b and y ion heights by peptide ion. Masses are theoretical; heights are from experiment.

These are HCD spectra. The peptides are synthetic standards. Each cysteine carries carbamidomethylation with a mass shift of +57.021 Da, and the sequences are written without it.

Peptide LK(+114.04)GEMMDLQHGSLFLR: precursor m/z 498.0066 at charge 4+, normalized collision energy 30
593.322|100%(y10++) 658.843|47%(y11++) 692.409|42%(y6+) 673.334|39%(b5+) 829.468|34%(y7+) 415.238|29%(y7++)
542.293|24%(b4+) 535.809|19%(y9++) 435.271|10%(y3+) 724.363|10%(y12++) 175.119|7%(y1+) 635.388|7%(y5+)
479.267|6%(y8++) 957.526|6%(y8+) 288.203|5%(y2+) 356.229|5%(b2+) 817.395|5%(y14++) 548.355|4%(y4+)
625.978|3%(y15+++) 919.401|3%(b7+) 413.251|2%(b3+) 721.332|2%(b12++) 804.374|2%(b6+) 271.650|1%(b4++)
439.564|1%(y11+++)

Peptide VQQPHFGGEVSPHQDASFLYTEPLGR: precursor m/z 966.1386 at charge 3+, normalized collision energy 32
228.134|100%(b2+) 442.277|89%(y4+) 835.431|66%(y7+) 1368.679|55%(y12+) 1182.615|48%(y10+) 1271.111|42%(y23++)
1253.652|41%(y11+) 948.515|39%(y8+) 356.193|37%(b3+) 672.367|35%(y6+) 1496.738|35%(y13+) 865.928|32%(y15++)
1095.583|32%(y9+) 1080.521|31%(y20++) 817.402|28%(y14++) 1154.056|26%(y21++) 1166.559|18%(b11+) 175.119|17%(y1+)
571.320|17%(y5+) 590.305|17%(b5+) 822.382|17%(b15++) 737.373|16%(b6+) 1222.585|16%(y22++) 1730.850|16%(y15+)
909.444|14%(y16++) 700.839|13%(b13++) 980.458|13%(b9+) 857.900|12%(b16++) 764.868|10%(b14++) 794.394|9%(b7+)
1079.527|9%(b10+) 1633.797|9%(y14+) 232.140|8%(y2+) 901.416|7%(b17++) 958.979|7%(y17++) 1817.882|7%(y16+)
1031.493|6%(b19++) 1263.612|6%(b12+) 974.950|5%(b18++) 1052.011|5%(y19++) 1400.671|4%(b13+) 632.309|3%(b12++)
851.416|3%(b8+) 1023.500|3%(y18++) 1335.141|3%(y24++) 345.224|2%(y3+) 490.733|2%(b9++) 1113.024|2%(b20++)
1228.069|2%(b22++) 1916.950|1%(y17+)

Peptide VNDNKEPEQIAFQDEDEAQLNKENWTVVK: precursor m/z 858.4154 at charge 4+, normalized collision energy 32
1097.027|100%(y18++) 959.463|90%(y16++) 1132.545|90%(y19++) 527.744|80%(b9++) 700.326|80%(b6+) 1054.480|70%(b9+)
1023.492|60%(y17++) 147.113|50%(y1+) 246.181|50%(y2+) 901.950|50%(y15++) 926.421|40%(b8+) 214.119|30%(b2+)
446.297|30%(y4+) 584.286|30%(b10++) 779.915|30%(y13++) 837.428|30%(y14++) 1117.600|30%(y9+) 1230.684|30%(y10+)
329.146|20%(b3+) 345.250|20%(y3+) 463.714|20%(b8++) 571.283|20%(b5+) 619.804|20%(b11++) 746.420|20%(y6+)
875.462|20%(y7+) 1003.557|20%(y8+) 1189.087|20%(y20++) 1238.601|20%(b11+) 1366.164|20%(y23++) 1429.780|10%(y12+)

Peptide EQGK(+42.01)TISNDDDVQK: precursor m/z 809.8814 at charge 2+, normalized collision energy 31
920.396|100%(y8+) 1134.527|63%(y10+) 1033.480|41%(y9+) 1361.654|25%(y12+) 833.364|19%(y7+) 275.171|16%(y2+)
258.108|14%(b2+) 489.267|13%(y4+) 604.294|13%(y5+) 374.240|12%(y3+) 719.321|10%(y6+) 147.113|8%(y1+)
485.235|3%(b4+) 1304.633|3%(y11+) 1015.469|2%(b9+) 315.130|1%(b3+) 586.283|1%(b5+)

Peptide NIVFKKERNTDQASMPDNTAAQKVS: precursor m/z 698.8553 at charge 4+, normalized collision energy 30
881.949|100%(b15++) 816.429|84%(b14++) 532.309|52%(y5+) 603.346|42%(y6+) 515.762|34%(y10++) 228.134|31%(b2+)
772.913|28%(b13++) 731.018|27%(y20+++) 333.213|26%(y3+) 987.989|25%(b17++) 730.692|23%(b19+++) 327.203|21%(b3+)
1030.516|18%(y10+) 1045.010|17%(b18++) 461.272|16%(y4+) 737.394|13%(b12++) 106.050|12%(y1+) 673.365|12%(b11++)
704.394|11%(y7+) 818.437|9%(y8+) 205.118|8%(y2+) 544.622|8%(b14+++) 449.246|6%(b11+++) 697.009|5%(b18+++)
1230.600|5%(b22++) 302.177|4%(y6++) 896.457|4%(b24+++) 933.464|4%(y9+) 1096.024|4%(y20++) 352.701|3%(y7++)
474.271|3%(b4+) 515.611|3%(b13+++) 1095.534|3%(b19++) 1131.053|3%(b20++) 1161.557|3%(y11+) 1166.571|3%(b21++)
266.658|2%(y5++) 339.206|2%(b8+++) 491.932|2%(b12+++) 581.282|2%(y11++) 588.302|2%(b15+++) 1345.722|2%(b11+)
658.995|1%(b17+++) 754.371|1%(b20+++) 778.050|1%(b21+++)

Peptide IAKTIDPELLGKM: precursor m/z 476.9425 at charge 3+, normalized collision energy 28
448.259|100%(y4+) 394.223|95%(y7++) 335.175|87%(y3+) 561.343|83%(y5+) 642.382|67%(b6+) 868.477|52%(b8+)
658.368|33%(y12++) 787.438|29%(y7+) 370.221|28%(b7++) 321.695|27%(b6++) 434.742|27%(b8++) 185.128|25%(b2+)
278.153|22%(y2+) 622.850|22%(y11++) 150.058|17%(y1+) 281.175|15%(y5++) 690.385|14%(y6+) 981.562|13%(b9+)
414.271|11%(b4+) 527.355|11%(b5+) 491.284|10%(b9++) 313.223|7%(b3+) 1116.597|7%(y10+) 224.633|5%(y4++)
739.435|5%(b7+) 902.465|5%(y8+) 451.736|3%(y8++) 1015.549|2%(y9+)